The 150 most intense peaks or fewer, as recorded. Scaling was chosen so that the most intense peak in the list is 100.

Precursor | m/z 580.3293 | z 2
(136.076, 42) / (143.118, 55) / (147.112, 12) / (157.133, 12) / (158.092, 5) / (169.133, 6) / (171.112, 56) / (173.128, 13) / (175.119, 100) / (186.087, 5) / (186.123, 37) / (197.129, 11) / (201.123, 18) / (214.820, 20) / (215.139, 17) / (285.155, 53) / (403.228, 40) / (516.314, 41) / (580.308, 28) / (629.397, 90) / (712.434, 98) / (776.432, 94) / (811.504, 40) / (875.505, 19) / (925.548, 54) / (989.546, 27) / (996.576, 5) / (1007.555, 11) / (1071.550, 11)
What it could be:
#1 VANVM[Oxidation]LIVER (99%)
Mods: oxidation on M5; Molecular formula: C50H90N14O15S; Mass error: +0.8 ppm; Cleavages seen: 7 of 9; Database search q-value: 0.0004; Order not fixed by the main ion series: V1-A2, V8-E9
Peak assignments: a2 143.118; y1-NH3 158.092; b2 171.112; y1 175.119; int(AN) 186.087; b3 285.155; y3 403.228; y4 516.314; y5 629.397; y6-CH4SO 712.434; y6 776.432; y7-CH4SO 811.504; y7 875.505; y8-CH4SO 925.548; y8 989.546; y9-CH4SO 996.576

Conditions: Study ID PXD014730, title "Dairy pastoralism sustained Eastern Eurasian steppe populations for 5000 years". Sample conditions: organism: Homo sapiens (ancient); material: dental calculus; extract: demineralized, SP3 protein extraction. The digestion used trypsin. Acquired on Q Exactive.